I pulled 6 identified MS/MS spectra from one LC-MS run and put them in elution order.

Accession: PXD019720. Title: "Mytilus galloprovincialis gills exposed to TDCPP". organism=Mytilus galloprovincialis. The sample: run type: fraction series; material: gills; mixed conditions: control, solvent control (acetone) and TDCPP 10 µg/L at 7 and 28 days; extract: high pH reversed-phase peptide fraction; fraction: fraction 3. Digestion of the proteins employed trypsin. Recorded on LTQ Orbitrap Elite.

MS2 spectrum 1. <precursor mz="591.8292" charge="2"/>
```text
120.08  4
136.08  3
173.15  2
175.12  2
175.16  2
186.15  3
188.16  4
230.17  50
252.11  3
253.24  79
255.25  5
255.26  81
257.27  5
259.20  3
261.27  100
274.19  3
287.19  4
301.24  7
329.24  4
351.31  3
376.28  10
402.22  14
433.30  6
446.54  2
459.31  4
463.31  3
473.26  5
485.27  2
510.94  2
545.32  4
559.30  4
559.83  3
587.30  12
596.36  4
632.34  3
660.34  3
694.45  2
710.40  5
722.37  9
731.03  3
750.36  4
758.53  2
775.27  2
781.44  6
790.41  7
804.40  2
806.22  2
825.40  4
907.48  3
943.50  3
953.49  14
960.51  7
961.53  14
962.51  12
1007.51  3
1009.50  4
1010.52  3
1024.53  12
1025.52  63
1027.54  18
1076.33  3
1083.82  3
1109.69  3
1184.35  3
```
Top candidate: [TMT6plex]-GDANYGK[TMT6plex]
Posterior probability: 90%
Fragment ions:
mz,ion
136.08,Y immonium
230.17,cleaved tag
259.20,a1+
287.19,b1+
376.28,y1+
402.22,b2+
433.30,y2+
473.26,b3+
559.30,a4+
587.30,b4+
596.36,y3+
710.40,y4+
722.37,a5+
750.36,b5+
781.44,y5+

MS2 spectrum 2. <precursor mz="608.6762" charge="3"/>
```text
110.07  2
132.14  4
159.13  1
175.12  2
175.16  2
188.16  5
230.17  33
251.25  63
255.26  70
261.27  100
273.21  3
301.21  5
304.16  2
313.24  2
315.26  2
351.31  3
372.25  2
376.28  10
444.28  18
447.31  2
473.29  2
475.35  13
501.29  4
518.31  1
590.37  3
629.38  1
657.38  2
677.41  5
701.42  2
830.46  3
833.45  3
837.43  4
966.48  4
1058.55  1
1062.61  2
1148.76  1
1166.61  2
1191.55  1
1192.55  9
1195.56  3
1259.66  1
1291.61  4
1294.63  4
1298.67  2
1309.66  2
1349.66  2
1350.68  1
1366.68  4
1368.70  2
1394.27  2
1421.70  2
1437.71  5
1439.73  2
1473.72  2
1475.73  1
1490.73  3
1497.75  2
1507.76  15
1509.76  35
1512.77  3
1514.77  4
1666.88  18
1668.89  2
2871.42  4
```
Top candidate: [TMT6plex]-AAEK[TMT6plex]EC[Carbamidomethyl]SDVK[TMT6plex]
Posterior probability: 90%
Fragment ions:
mz,ion
230.17,cleaved tag
273.21,a1+
301.21,b1+
372.25,b2+
376.28,y1+
473.29,a3+
475.35,y2+
501.29,b3+
590.37,y3+
677.41,y4+
837.43,y5+
966.48,y6+

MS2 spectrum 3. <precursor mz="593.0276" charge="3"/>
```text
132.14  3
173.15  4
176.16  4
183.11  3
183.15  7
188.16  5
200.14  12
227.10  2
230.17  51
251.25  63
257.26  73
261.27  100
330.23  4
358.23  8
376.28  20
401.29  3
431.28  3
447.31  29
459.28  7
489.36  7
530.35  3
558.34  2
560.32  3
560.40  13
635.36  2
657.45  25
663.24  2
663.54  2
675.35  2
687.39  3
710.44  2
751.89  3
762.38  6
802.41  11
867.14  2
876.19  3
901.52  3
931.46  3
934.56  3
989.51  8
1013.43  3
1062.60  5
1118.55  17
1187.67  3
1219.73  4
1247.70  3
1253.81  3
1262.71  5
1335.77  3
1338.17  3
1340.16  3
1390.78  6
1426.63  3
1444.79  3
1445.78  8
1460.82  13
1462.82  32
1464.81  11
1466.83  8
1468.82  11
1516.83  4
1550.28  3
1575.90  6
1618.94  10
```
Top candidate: [TMT6plex]-QTVEDEK[TMT6plex]LK[TMT6plex]
Posterior probability: 90%
Fragment ions:
mz,ion
230.17,cleaved tag
330.23,a1+
358.23,b1+
376.28,y1+
431.28,a2+
459.28,b2+
489.36,y2+
530.35,a3+
558.34,b3+
687.39,b4+
802.41,b5+
931.46,b6+
1219.73,y6+

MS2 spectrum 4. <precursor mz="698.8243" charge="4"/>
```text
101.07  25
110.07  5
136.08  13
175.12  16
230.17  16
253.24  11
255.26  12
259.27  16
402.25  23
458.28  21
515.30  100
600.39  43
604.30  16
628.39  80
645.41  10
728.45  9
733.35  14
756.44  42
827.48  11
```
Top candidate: [TMT6plex]-LDGLQAQYDDEC[Carbamidomethyl]REHESDVQR
Posterior probability: 90%
Fragment ions:
mz,ion
101.07,Q immonium
110.07,H immonium
136.08,Y immonium
175.12,y1+
230.17,cleaved tag
402.25,y3+
458.28,b2+
515.30,b3+
600.39,a4+
604.30,y5+
628.39,b4+
728.45,a5+
733.35,y6+
756.44,b5+
827.48,b6+

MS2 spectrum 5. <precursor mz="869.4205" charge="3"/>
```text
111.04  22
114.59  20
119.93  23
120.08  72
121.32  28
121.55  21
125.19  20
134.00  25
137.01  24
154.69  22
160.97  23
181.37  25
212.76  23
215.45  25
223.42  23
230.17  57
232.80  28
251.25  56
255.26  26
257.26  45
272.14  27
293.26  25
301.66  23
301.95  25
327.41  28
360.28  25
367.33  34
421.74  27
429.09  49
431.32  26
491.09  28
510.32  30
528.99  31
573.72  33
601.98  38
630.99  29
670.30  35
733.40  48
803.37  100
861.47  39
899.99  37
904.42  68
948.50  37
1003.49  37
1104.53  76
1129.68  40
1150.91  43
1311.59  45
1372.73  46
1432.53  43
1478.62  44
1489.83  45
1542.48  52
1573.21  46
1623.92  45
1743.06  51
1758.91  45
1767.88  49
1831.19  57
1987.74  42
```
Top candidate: [TMT6plex]-ASDNADTVTFMFESQNNEK[TMT6plex]
Posterior probability: 90%
Fragment ions:
mz,ion
120.08,F immonium
230.17,cleaved tag
733.40,y4+
803.37,b6+
861.47,y5+
904.42,b7+
948.50,y6+
1003.49,b8+
1104.53,b9+

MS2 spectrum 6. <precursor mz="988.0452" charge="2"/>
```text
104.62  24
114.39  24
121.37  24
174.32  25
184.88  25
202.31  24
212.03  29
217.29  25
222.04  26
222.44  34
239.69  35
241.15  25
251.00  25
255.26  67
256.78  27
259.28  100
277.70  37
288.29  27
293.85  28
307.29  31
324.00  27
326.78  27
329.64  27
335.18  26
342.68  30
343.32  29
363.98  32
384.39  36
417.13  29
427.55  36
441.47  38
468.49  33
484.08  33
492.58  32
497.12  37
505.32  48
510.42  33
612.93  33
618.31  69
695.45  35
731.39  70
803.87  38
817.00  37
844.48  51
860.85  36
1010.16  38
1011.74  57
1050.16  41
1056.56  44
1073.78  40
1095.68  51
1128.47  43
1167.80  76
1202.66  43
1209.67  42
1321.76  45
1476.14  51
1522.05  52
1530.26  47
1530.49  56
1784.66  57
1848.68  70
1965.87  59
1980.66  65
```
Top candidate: [TMT6plex]-VC[Carbamidomethyl]ELLPDSVIDEK[TMT6plex]
Posterior probability: 90%
Fragment ions:
mz,ion
505.32,y2+
618.31,b3+
731.39,b4+
844.48,b5+
1056.56,b7+